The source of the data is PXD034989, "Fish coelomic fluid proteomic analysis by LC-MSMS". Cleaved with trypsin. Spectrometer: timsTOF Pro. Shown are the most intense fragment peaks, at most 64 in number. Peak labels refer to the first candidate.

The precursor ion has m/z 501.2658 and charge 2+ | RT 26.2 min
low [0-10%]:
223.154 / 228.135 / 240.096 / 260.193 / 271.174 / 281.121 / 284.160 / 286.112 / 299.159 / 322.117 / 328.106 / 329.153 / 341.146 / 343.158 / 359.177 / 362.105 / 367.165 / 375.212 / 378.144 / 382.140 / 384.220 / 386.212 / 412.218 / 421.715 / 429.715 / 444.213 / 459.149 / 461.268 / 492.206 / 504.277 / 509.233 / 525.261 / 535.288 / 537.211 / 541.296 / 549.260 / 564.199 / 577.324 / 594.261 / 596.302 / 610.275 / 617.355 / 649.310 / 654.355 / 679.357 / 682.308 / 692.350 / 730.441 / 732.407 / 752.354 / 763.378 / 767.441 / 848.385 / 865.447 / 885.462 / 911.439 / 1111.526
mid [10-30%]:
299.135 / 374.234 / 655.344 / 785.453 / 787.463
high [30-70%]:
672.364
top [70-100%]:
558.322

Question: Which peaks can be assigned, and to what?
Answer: 260.193: y2 | 374.234: y3 | 461.268: y4 | 558.322: y5 | 672.364: y6 | 785.453: y7 | 444.213: b4 | 541.296: y5-NH3 | 654.355: y6-H2O | 655.344: y6-NH3 | 767.441: y7-H2O | 384.220: y7-H2O^2+ | 610.275: b6-H2O | 228.135: int(LN) | 281.121: int(NPS-H2O) | 299.135: int(NPS) | 343.158: int(DLN) | 412.218: int(LNPS)

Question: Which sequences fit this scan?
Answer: TDLNPSNLK
How sure: confident, 99%
Alternatives: none found

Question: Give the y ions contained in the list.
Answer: y2, y3, y4, y5, y6 and y7.